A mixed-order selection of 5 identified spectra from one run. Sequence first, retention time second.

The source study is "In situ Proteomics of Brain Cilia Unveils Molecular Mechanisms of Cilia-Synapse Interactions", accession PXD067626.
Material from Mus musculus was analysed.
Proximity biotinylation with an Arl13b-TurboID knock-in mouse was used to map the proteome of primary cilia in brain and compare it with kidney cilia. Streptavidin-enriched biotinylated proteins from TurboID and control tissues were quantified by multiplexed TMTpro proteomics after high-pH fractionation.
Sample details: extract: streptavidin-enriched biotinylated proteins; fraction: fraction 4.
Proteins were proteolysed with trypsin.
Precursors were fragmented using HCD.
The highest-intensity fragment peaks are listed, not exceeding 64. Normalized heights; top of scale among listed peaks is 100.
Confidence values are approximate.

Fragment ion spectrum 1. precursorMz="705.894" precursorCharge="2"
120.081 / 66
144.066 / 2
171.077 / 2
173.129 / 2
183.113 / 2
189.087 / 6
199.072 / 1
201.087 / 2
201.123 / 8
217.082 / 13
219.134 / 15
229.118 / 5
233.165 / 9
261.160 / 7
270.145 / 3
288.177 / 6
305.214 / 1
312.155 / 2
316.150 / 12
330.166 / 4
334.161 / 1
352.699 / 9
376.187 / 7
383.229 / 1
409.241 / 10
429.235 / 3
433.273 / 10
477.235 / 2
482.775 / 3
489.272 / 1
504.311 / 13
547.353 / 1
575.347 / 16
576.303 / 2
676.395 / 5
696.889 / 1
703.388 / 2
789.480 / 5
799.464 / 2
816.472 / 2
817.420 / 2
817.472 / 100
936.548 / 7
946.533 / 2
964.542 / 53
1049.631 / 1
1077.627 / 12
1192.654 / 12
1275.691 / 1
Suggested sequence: [TMTpro]-QAAELFLDTV
Posterior probability: 99%
Close rivals: n/a
Fragment assignments:
120.081 / 66 "F immonium"
144.066 / 2 "?"
171.077 / 2 "?"
173.129 / 2 "?"
183.113 / 2 "?"
189.087 / 6 "int DT-CO"
199.072 / 1 "int DT-H2O"
201.087 / 2 "int AE"
201.123 / 8 "y_2-H2O"
217.082 / 13 "int DT"
219.134 / 15 "y_2"
229.118 / 5 "int LD"
233.165 / 9 "int LF-CO"
261.160 / 7 "int LF"
270.145 / 3 "?"
288.177 / 6 "?"
305.214 / 1 "whole tag"
312.155 / 2 "int LDT-H2O"
316.150 / 12 "y_3-H2O"
330.166 / 4 "int LDT"
334.161 / 1 "y_3"
352.699 / 9 "?"
376.187 / 7 "int FLD"
383.229 / 1 "?"
409.241 / 10 "?"
429.235 / 3 "y_4-H2O"
433.273 / 10 "b_1"
477.235 / 2 "int FLDT"
482.775 / 3 "?"
489.272 / 1 "int LFLD"
504.311 / 13 "b_2"
547.353 / 1 "a_3"
575.347 / 16 "b_3"
576.303 / 2 "y_5-H2O"
676.395 / 5 "?"
696.889 / 1 "prec-H2O++"
703.388 / 2 "?"
789.480 / 5 "a_5"
799.464 / 2 "b_5-H2O"
816.472 / 2 "?"
817.420 / 2 "?"
817.472 / 100 "b_5"
936.548 / 7 "a_6"
946.533 / 2 "b_6-H2O"
964.542 / 53 "b_6"
1049.631 / 1 "a_7"
1077.627 / 12 "b_7"
1192.654 / 12 "b_8"
1275.691 / 1 "b_9-H2O"
Recorded at 79.8 min

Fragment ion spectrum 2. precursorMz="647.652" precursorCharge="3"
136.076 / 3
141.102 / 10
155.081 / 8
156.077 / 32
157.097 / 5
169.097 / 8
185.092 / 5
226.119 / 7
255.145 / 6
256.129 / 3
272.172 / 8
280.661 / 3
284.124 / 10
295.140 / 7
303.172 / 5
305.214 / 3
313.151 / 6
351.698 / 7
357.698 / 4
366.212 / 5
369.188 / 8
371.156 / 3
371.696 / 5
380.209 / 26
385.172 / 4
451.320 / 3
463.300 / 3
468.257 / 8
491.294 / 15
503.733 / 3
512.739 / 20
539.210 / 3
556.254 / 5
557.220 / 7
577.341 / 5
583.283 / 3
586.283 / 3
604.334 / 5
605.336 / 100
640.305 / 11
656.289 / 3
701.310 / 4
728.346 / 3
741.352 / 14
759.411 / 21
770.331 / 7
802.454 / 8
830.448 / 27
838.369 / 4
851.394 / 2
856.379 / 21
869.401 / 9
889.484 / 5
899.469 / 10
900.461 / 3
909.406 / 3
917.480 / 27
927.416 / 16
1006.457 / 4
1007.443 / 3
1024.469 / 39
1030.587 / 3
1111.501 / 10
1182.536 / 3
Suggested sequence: [TMTpro]-WNPGASPADTGDVNVH
Posterior probability: 99%
Close rivals: n/a
Fragment assignments:
136.076 / 3 "?"
141.102 / 10 "int PA-CO"
155.081 / 8 "int PG"
156.077 / 32 "y_1"
157.097 / 5 "int SP-CO"
169.097 / 8 "int PA"
185.092 / 5 "int SP"
226.119 / 7 "y_4-NH3++"
255.145 / 6 "y_2"
256.129 / 3 "int ASP"
272.172 / 8 "?"
280.661 / 3 "?"
284.124 / 10 "int PAD"
295.140 / 7 "?"
303.172 / 5 "?"
305.214 / 3 "whole tag"
313.151 / 6 "int PGAS"
351.698 / 7 "?"
357.698 / 4 "?"
366.212 / 5 "?"
369.188 / 8 "y_3"
371.156 / 3 "int SPAD"
371.696 / 5 "?"
380.209 / 26 "?"
385.172 / 4 "int PADT"
451.320 / 3 "?"
463.300 / 3 "a_1"
468.257 / 8 "y_4"
491.294 / 15 "b_1"
503.733 / 3 "y_10-H2O++"
512.739 / 20 "y_10++"
539.210 / 3 "?"
556.254 / 5 "y_11++"
557.220 / 7 "int PADTGD"
577.341 / 5 "a_2"
583.283 / 3 "y_5"
586.283 / 3 "?"
604.334 / 5 "?"
605.336 / 100 "b_2"
640.305 / 11 "y_6"
656.289 / 3 "?"
701.310 / 4 "?"
728.346 / 3 "?"
741.352 / 14 "y_7"
759.411 / 21 "b_4"
770.331 / 7 "?"
802.454 / 8 "a_5"
830.448 / 27 "b_5"
838.369 / 4 "y_8-H2O"
851.394 / 2 "?"
856.379 / 21 "y_8"
869.401 / 9 "?"
889.484 / 5 "a_6"
899.469 / 10 "b_6-H2O"
900.461 / 3 "b_6-NH3"
909.406 / 3 "y_9-H2O"
917.480 / 27 "b_6"
927.416 / 16 "y_9"
1006.457 / 4 "y_10-H2O"
1007.443 / 3 "y_10-NH3"
1024.469 / 39 "y_10"
1030.587 / 3 "?"
1111.501 / 10 "y_11"
1182.536 / 3 "y_12"
Recorded at 45.6 min

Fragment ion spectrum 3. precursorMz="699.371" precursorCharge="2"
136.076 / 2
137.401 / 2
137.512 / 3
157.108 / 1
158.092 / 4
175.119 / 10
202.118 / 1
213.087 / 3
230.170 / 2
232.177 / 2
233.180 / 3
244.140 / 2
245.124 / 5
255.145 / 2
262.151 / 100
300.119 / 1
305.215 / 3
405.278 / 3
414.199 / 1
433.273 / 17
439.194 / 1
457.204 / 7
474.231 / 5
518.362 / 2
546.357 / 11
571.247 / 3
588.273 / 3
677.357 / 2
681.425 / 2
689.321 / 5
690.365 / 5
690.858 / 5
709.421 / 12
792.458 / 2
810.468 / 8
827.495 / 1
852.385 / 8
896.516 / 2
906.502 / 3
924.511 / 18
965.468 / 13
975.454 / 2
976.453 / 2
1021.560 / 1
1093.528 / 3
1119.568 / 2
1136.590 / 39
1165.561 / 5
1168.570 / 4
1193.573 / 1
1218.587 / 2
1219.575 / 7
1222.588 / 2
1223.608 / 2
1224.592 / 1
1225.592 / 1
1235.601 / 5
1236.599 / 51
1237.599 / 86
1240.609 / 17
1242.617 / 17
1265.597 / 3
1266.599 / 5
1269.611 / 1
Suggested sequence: [TMTpro]-QLYTNPDSR
Posterior probability: 99%
Close rivals: n/a
Fragment assignments:
136.076 / 2 "Y immonium"
137.401 / 2 "?"
137.512 / 3 "?"
157.108 / 1 "y_1-H2O"
158.092 / 4 "y_1-NH3"
175.119 / 10 "y_1"
202.118 / 1 "?"
213.087 / 3 "int PD"
230.170 / 2 "?"
232.177 / 2 "?"
233.180 / 3 "?"
244.140 / 2 "y_2-H2O"
245.124 / 5 "y_2-NH3"
255.145 / 2 "?"
262.151 / 100 "y_2"
300.119 / 1 "int PDS"
305.215 / 3 "whole tag"
405.278 / 3 "a_1"
414.199 / 1 "?"
433.273 / 17 "b_1"
439.194 / 1 "?"
457.204 / 7 "y_4-NH3"
474.231 / 5 "y_4"
518.362 / 2 "a_2"
546.357 / 11 "b_2"
571.247 / 3 "y_5-NH3"
588.273 / 3 "y_5"
677.357 / 2 "?"
681.425 / 2 "a_3"
689.321 / 5 "y_6"
690.365 / 5 "prec-H2O++"
690.858 / 5 "prec-NH3++"
709.421 / 12 "b_3"
792.458 / 2 "b_4-H2O"
810.468 / 8 "b_4"
827.495 / 1 "?"
852.385 / 8 "y_7"
896.516 / 2 "a_5"
906.502 / 3 "b_5-H2O"
924.511 / 18 "b_5"
965.468 / 13 "y_8"
975.454 / 2 "?"
976.453 / 2 "?"
1021.560 / 1 "b_6"
1093.528 / 3 "?"
1119.568 / 2 "b_7-NH3"
1136.590 / 39 "b_7"
1165.561 / 5 "?"
1168.570 / 4 "?"
1193.573 / 1 "?"
1218.587 / 2 "?"
1219.575 / 7 "?"
1222.588 / 2 "?"
1223.608 / 2 "?"
1224.592 / 1 "?"
1225.592 / 1 "?"
1235.601 / 5 "?"
1236.599 / 51 "?"
1237.599 / 86 "?"
1240.609 / 17 "?"
1242.617 / 17 "?"
1265.597 / 3 "?"
1266.599 / 5 "?"
1269.611 / 1 "?"
Recorded at 21.3 min

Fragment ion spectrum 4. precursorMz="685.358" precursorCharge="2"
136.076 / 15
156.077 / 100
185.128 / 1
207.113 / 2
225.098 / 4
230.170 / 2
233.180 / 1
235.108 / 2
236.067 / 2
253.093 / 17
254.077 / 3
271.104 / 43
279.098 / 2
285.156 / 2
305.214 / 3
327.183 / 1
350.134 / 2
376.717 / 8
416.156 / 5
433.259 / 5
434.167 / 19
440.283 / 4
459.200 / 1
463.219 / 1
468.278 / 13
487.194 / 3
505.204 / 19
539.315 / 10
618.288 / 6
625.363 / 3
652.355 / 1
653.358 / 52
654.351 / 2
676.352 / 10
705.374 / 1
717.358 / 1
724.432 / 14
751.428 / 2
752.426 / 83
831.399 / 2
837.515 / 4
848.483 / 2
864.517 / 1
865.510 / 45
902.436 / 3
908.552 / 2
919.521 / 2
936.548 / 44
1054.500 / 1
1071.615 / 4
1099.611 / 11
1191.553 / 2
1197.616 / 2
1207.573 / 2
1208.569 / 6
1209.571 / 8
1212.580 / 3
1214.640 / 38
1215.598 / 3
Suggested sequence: [TMTpro]-YANVIAYDH
Posterior probability: 99%
Close rivals: n/a
Fragment assignments:
136.076 / 15 "Y immonium"
156.077 / 100 "y_1"
185.128 / 1 "int IA"
207.113 / 2 "int AY-CO"
225.098 / 4 "?"
230.170 / 2 "?"
233.180 / 1 "?"
235.108 / 2 "int AY"
236.067 / 2 "?"
253.093 / 17 "y_2-H2O"
254.077 / 3 "?"
271.104 / 43 "y_2"
279.098 / 2 "int YD"
285.156 / 2 "int ANV"
305.214 / 3 "whole tag"
327.183 / 1 "?"
350.134 / 2 "int AYD"
376.717 / 8 "?"
416.156 / 5 "y_3-H2O"
433.259 / 5 "?"
434.167 / 19 "y_3"
440.283 / 4 "a_1"
459.200 / 1 "?"
463.219 / 1 "int IAYD"
468.278 / 13 "b_1"
487.194 / 3 "y_4-H2O"
505.204 / 19 "y_4"
539.315 / 10 "b_2"
618.288 / 6 "y_5"
625.363 / 3 "a_3"
652.355 / 1 "?"
653.358 / 52 "b_3"
654.351 / 2 "?"
676.352 / 10 "prec-H2O++"
705.374 / 1 "?"
717.358 / 1 "y_6"
724.432 / 14 "a_4"
751.428 / 2 "?"
752.426 / 83 "b_4"
831.399 / 2 "y_7"
837.515 / 4 "a_5"
848.483 / 2 "b_5-NH3"
864.517 / 1 "?"
865.510 / 45 "b_5"
902.436 / 3 "y_8"
908.552 / 2 "a_6"
919.521 / 2 "b_6-NH3"
936.548 / 44 "b_6"
1054.500 / 1 "?"
1071.615 / 4 "a_7"
1099.611 / 11 "b_7"
1191.553 / 2 "?"
1197.616 / 2 "b_8-NH3"
1207.573 / 2 "?"
1208.569 / 6 "?"
1209.571 / 8 "?"
1212.580 / 3 "?"
1214.640 / 38 "b_8"
1215.598 / 3 "?"
Recorded at 44.1 min

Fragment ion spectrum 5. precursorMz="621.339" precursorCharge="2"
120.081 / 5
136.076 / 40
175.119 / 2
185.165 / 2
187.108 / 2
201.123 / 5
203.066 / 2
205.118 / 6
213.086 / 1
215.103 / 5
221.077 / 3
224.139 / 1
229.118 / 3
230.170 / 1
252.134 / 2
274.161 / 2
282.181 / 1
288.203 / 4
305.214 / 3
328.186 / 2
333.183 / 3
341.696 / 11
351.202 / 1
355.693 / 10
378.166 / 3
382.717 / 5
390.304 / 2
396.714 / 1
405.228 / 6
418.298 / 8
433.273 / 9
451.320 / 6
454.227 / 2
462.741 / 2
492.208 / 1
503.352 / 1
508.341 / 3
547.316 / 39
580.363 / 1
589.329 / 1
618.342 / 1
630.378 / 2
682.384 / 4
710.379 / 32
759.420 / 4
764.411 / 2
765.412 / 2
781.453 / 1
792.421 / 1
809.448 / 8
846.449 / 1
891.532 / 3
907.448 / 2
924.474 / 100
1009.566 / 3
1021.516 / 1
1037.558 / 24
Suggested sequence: [TMTpro]-QNYVDLVS
Posterior probability: 99%
Close rivals: n/a
Fragment assignments:
120.081 / 5 "?"
136.076 / 40 "Y immonium"
175.119 / 2 "?"
185.165 / 2 "?"
187.108 / 2 "y_2-H2O"
201.123 / 5 "int DL-CO"
203.066 / 2 "?"
205.118 / 6 "y_2"
213.086 / 1 "?"
215.103 / 5 "int VD"
221.077 / 3 "?"
224.139 / 1 "?"
229.118 / 3 "int DL"
230.170 / 1 "?"
252.134 / 2 "?"
274.161 / 2 "?"
282.181 / 1 "?"
288.203 / 4 "?"
305.214 / 3 "whole tag"
328.186 / 2 "int VDL"
333.183 / 3 "?"
341.696 / 11 "?"
351.202 / 1 "?"
355.693 / 10 "?"
378.166 / 3 "int YVD"
382.717 / 5 "?"
390.304 / 2 "?"
396.714 / 1 "?"
405.228 / 6 "?"
418.298 / 8 "?"
433.273 / 9 "b_1"
451.320 / 6 "?"
454.227 / 2 "?"
462.741 / 2 "?"
492.208 / 1 "int NYVD"
503.352 / 1 "?"
508.341 / 3 "?"
547.316 / 39 "b_2"
580.363 / 1 "?"
589.329 / 1 "?"
618.342 / 1 "?"
630.378 / 2 "?"
682.384 / 4 "a_3"
710.379 / 32 "b_3"
759.420 / 4 "?"
764.411 / 2 "?"
765.412 / 2 "?"
781.453 / 1 "a_4"
792.421 / 1 "b_4-NH3"
809.448 / 8 "b_4"
846.449 / 1 "?"
891.532 / 3 "?"
907.448 / 2 "b_5-NH3"
924.474 / 100 "b_5"
1009.566 / 3 "a_6"
1021.516 / 1 "?"
1037.558 / 24 "b_6"
Recorded at 55.1 min